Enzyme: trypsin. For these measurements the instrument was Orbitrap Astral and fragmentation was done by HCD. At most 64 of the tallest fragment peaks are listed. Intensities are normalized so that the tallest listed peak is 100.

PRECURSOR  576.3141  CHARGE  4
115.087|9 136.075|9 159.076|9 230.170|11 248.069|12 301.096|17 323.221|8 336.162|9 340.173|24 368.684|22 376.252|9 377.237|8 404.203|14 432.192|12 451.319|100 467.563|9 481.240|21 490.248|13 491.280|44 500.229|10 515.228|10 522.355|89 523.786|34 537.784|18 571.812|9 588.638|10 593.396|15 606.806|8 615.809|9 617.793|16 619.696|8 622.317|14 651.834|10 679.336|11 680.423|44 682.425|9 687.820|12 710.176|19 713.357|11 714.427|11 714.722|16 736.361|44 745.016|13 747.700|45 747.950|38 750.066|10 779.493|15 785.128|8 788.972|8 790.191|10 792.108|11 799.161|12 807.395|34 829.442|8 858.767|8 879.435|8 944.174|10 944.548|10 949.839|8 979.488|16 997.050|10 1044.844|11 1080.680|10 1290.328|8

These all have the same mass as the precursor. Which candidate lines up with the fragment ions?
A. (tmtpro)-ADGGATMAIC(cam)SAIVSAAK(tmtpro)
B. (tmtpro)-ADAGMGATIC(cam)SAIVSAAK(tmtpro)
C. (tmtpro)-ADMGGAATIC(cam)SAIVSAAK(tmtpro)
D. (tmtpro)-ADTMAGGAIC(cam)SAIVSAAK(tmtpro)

C, which is (tmtpro)-ADMGGAATIC(cam)SAIVSAAK(tmtpro). Matched fragment ions of the b and y series: 8 for A, 9 for B, 12 for C and 8 for D.

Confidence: 0.99
Fragment ions: y(1) at 451.319, y(2) at 522.355, b(5) at 736.361, b(2) at 491.280, y(4) at 680.423, b(6) at 807.395, b(8) at 979.488, y(5) at 779.493, y(3) at 593.396, b(3) at 622.317, internal IC(cam)SA at 432.192, b(4) at 679.336, b(1) at 376.252, p-H2O^4 at 571.812